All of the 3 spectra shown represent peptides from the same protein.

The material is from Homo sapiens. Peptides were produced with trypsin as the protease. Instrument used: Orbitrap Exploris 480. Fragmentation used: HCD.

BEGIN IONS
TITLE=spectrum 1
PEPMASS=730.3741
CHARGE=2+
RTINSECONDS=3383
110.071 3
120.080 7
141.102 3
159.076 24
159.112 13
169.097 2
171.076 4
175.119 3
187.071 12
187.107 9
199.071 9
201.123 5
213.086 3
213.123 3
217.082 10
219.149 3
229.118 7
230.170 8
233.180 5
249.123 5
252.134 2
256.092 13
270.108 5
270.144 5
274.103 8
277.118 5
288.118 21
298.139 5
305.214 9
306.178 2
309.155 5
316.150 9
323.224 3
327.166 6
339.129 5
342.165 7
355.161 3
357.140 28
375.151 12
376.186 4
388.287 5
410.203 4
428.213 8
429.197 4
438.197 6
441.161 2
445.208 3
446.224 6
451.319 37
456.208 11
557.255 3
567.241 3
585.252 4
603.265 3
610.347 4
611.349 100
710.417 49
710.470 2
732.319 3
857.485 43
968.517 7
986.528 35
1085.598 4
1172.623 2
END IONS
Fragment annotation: 120.080 is immonium F, 159.076 is b2, 159.112 is internal SV-CO, 169.097 is internal SV-H2O, 187.071 is internal GE, 187.107 is internal SV, 199.071 is internal ES-H2O, 201.123 is internal VE-CO, 217.082 is internal ES, 229.118 is internal VE, 249.123 is internal EF-CO, 256.092 is internal GES-H2O, 270.108 is b3-H2O, 274.103 is internal GES, 277.118 is internal EF, 288.118 is b3, 298.139 is internal ESV-H2O, 305.214 is whole tag, 316.150 is internal ESV, 357.140 is b4-H2O, 375.151 is b4, 376.186 is internal VEF, 451.319 is y1, 456.208 is b5-H2O, 585.252 is b6-H2O, 603.265 is b6, 611.349 is y2, 710.417 is y3, 732.319 is b7-H2O, 857.485 is y4, 968.517 is y5-H2O, 986.528 is y5, 1085.598 is y6, 1172.623 is y7
Peptide candidates:
#1 TGESVEFVC[Carbamidomethyl]K[TMTpro] | 99%

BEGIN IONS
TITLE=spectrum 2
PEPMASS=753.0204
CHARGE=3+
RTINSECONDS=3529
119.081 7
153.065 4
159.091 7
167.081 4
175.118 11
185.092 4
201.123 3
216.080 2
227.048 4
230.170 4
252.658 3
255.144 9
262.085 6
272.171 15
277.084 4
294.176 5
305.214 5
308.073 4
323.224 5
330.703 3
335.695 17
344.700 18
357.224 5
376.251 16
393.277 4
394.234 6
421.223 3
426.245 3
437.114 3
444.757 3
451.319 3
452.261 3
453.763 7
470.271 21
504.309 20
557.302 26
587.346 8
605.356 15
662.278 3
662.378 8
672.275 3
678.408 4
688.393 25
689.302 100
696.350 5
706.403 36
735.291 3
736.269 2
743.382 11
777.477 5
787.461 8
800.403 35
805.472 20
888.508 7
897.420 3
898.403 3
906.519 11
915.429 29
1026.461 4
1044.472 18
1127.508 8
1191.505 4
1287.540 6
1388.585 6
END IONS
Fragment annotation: 159.091 is immonium W, 167.081 is internal SP-H2O, 175.118 is y1, 185.092 is internal SP, 201.123 is internal TV, 255.144 is y2-NH3, 262.085 is internal TC[Carbamidomethyl], 272.171 is y2, 277.084 is internal M[Oxidation]E, 305.214 is whole tag, 308.073 is internal C[Carbamidomethyl]M[Oxidation], 376.251 is b1, 437.114 is internal C[Carbamidomethyl]M[Oxidation]E, 452.261 is y4-H2O, 470.271 is y4, 504.309 is b2, 557.302 is y5, 587.346 is b3-H2O, 605.356 is b3, 678.408 is a4, 688.393 is b4-H2O, 706.403 is b4, 743.382 is y6, 777.477 is a5, 787.461 is b5-H2O, 800.403 is y7, 805.472 is b5, 888.508 is b6-H2O, 897.420 is y8-H2O, 898.403 is y8-NH3, 906.519 is b6, 915.429 is y8, 1026.461 is y9-H2O, 1044.472 is y9, 1127.508 is y10-CH4SO, 1191.505 is y10, 1287.540 is y11-CH4SO, 1388.585 is y12-CH4SO
Peptide candidates:
#1 [TMTpro]-AQTTVTC[Carbamidomethyl]M[Oxidation]EN[Deamidated]GWSPTPR | 99%

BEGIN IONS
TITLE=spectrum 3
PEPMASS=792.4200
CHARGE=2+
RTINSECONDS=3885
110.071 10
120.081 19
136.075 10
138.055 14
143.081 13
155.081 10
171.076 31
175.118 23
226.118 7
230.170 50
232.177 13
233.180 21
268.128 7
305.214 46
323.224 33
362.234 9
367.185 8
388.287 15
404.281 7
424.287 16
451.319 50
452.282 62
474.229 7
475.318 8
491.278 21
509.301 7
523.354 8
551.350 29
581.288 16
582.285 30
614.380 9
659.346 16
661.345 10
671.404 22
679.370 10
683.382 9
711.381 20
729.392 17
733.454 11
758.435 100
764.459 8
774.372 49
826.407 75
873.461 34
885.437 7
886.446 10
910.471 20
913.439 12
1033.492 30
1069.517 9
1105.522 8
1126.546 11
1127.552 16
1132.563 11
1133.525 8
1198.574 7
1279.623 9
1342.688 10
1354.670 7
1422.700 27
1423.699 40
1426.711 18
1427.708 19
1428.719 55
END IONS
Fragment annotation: 120.081 is immonium F, 136.075 is immonium Y, 305.214 is whole tag, 424.287 is a1, 451.319 is y1, 452.282 is b1, 523.354 is a2, 551.350 is b2, 614.380 is y2, 671.404 is y3, 683.382 is a3, 711.381 is b3, 758.435 is y4, 826.407 is b4, 873.461 is y5, 913.439 is b5, 1033.492 is y6, 1105.522 is a7, 1132.563 is y7, 1133.525 is b7
Peptide candidates:
#1 [TMTpro]-FVC[Carbamidomethyl]N[Deamidated]SGYK[TMTpro] | 99%

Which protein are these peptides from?
Complement factor H (CFH, P08603).

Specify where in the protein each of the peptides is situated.
FVCNSGYK (176-183), AQTTVTCMENGWSPTPR (425-441), TGESVEFVCK (1193-1202).

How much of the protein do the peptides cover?
35 of the 1231 residues, or 3%.